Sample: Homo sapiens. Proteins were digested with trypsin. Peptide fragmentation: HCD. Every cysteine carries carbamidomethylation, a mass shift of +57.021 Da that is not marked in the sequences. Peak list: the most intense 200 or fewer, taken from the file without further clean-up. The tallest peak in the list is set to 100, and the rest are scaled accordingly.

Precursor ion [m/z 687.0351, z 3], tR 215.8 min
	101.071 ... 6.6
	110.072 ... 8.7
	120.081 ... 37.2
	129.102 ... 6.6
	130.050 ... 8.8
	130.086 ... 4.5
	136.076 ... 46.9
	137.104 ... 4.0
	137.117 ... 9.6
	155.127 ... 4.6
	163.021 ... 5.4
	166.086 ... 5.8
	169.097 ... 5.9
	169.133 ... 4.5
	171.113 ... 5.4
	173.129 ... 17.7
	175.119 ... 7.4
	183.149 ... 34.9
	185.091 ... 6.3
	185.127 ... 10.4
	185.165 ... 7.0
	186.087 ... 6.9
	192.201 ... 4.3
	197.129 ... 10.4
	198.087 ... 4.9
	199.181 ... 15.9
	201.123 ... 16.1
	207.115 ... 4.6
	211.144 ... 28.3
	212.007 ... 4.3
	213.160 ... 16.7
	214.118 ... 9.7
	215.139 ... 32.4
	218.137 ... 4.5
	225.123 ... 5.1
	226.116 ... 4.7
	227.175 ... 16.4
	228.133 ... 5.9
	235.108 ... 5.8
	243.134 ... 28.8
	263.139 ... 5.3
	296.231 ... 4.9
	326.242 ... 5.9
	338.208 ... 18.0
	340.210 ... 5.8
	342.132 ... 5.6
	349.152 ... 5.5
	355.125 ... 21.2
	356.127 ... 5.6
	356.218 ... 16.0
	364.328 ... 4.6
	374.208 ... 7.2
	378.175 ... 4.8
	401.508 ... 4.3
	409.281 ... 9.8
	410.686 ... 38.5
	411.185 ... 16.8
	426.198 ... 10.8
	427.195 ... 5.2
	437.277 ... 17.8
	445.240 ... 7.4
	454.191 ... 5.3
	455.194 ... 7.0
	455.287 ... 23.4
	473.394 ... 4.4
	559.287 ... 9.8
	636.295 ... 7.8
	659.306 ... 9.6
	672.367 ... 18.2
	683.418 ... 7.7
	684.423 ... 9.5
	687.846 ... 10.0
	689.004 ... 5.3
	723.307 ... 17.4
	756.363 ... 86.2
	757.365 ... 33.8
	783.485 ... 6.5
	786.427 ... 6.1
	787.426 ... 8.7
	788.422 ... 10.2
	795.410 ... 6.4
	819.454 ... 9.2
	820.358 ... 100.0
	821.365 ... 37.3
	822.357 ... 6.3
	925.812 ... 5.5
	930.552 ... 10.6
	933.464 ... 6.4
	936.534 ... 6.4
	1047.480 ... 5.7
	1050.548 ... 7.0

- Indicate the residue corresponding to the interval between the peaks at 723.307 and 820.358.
  The residue matching the gap of 97.051 is proline (P), residue mass 97.053.

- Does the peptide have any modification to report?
  Yep: oxidation on M15.

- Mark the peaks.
  820.36 [y7]; 756.36 [y7-CH4SO]; 136.08 [Imm-Y]; 410.69 [y7++]; 821.37 [y7 iso1]; 757.37 [y7-CH4SO iso1]; 215.14 [a2]; 243.13 [b2]; 455.29 [b4]; 672.37 [internal-PIYANL]; 338.21 [b3-H2O]; 437.28 [b4-H2O]; 723.31 [y6]; 411.19 [y7++ iso1]; 356.22 [b3]; 559.29 [internal-PIYAN]; 659.31 [y6-CH4SO]; 175.12 [y1]; 445.24 [internal-PIYA]; 374.21 [y3]; 101.07 [Imm-Q]; 326.24 [internal-LLV]; 1047.48 [y9]; 349.15 [internal-YAN]; 225.12 [b2-H2O]

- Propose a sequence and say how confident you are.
  ELLVLPIYANLPSDM[Oxidation]QAR
Conf.: firm